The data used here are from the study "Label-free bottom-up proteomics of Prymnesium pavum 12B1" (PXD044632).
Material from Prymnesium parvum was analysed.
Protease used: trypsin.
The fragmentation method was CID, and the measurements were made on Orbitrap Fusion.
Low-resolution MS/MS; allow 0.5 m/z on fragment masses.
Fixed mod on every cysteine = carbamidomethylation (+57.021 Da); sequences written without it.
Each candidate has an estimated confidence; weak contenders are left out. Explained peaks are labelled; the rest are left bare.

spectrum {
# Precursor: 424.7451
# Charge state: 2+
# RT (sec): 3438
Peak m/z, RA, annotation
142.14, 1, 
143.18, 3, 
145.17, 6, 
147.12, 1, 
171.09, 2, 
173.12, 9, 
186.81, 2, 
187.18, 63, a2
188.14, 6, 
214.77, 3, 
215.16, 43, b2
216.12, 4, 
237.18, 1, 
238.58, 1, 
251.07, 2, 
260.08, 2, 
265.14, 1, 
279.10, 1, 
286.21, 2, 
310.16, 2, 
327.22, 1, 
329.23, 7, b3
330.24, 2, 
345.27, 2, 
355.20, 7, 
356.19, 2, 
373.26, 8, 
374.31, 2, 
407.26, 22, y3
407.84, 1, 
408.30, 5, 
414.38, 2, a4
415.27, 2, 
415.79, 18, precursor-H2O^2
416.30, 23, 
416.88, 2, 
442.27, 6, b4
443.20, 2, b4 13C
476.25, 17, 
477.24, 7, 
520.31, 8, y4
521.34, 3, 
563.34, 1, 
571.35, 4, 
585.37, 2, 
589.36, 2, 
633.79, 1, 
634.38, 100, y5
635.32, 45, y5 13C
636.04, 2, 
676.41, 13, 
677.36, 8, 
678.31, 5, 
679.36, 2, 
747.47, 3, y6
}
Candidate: TLNIPYK 0.99
Modifications: none
Formula: C40H65N9O11
Monoisotopic mass: 847.4804 Da
Bond coverage: 4 of 6
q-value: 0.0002